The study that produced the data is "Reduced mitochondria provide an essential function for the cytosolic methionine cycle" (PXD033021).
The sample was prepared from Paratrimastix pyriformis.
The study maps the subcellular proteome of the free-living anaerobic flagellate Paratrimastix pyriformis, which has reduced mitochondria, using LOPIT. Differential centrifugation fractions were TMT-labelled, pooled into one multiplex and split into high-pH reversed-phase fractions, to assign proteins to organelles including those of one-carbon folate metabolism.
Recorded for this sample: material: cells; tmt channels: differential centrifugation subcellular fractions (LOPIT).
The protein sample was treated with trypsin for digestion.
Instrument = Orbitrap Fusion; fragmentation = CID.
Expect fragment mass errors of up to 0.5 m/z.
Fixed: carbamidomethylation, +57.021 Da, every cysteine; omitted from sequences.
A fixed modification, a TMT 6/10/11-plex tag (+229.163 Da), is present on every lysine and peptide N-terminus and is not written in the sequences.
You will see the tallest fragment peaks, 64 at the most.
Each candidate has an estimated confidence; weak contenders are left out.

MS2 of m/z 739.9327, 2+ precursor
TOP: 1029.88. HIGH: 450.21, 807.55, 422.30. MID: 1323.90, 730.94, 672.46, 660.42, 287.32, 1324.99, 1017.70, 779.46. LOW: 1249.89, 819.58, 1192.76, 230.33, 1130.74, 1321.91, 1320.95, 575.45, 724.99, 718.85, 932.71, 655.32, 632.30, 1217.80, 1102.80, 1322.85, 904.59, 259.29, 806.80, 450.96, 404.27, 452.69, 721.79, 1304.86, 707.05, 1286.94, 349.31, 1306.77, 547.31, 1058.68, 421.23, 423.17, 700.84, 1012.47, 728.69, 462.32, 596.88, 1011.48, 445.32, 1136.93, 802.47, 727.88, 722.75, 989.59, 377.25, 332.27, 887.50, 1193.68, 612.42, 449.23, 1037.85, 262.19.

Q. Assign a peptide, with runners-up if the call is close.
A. GYPLFPLLSSR (99%)

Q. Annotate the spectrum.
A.
mz,ion
259.29,a1
262.19,y2
287.32,b1
349.31,y3
422.30,a2
450.21,b2
462.32,y4
547.31,b3
575.45,y5
660.42,b4
672.46,y6
730.94,parent-H2O++
779.46,a5
807.55,b5
819.58,y7
904.59,b6
932.71,y8
1017.70,b7
1029.88,y9
1102.80,a8
1130.74,b8
1192.76,y10
1193.68,y10 isotope
1217.80,b9
1286.94,b10-H2O
1304.86,b10

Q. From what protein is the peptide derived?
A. Uncharacterized protein (PAPYR_10654, A0ABQ8U5H4), residues 242 to 252.

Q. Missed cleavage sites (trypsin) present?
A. None present.